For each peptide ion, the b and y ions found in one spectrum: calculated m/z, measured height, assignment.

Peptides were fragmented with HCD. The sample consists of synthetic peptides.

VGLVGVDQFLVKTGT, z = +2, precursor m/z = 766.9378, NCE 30
157.10, 80 b2
270.18, 999 b3
278.13, 40 y3
369.25, 170 b4
406.23, 849 y4
426.27, 250 b5
505.30, 320 y5
525.34, 90 b6
618.38, 190 y6
632.35, 110 y12^2
765.45, 140 y7
893.51, 80 y8
915.49, 80 b9
1008.54, 280 y9
1028.58, 130 b10
1107.60, 90 y10
1127.65, 80 b11
1164.63, 599 y11
1263.69, 160 y12

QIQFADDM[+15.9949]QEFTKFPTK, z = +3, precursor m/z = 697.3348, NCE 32
147.11, 270 y1
242.15, 310 b2
248.16, 130 y2
345.21, 999 y3
370.21, 80 b3
434.75, 40 y7^2
492.28, 390 y4
499.27, 150 y8^2
563.30, 30 y9^2
620.38, 170 y5
636.82, 130 y10^2
694.33, 140 y11^2
721.42, 270 y6
751.85, 300 y12^2
787.36, 380 y13^2
860.90, 420 y14^2
868.49, 430 y7
924.93, 120 y15^2
997.54, 220 y8
1125.59, 80 y9

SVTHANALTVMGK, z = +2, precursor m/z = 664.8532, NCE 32
147.11, 260 y1
187.11, 340 b2
204.13, 929 y2
288.16, 60 b3
335.17, 879 y3
425.21, 280 b4
434.24, 260 y4
448.24, 90 b9^2
496.25, 270 b5
521.28, 999 y10^2
535.29, 270 y5
563.29, 50 b11^2
571.80, 829 y11^2
610.29, 180 b6
621.34, 40 y12^2
648.37, 140 y6
681.33, 360 b7
719.41, 130 y7
794.42, 280 b8
833.45, 509 y8
895.46, 340 b9
904.49, 869 y9
994.53, 200 b10
1041.55, 280 y10
1125.57, 160 b11
1142.60, 200 y11
1182.59, 50 b12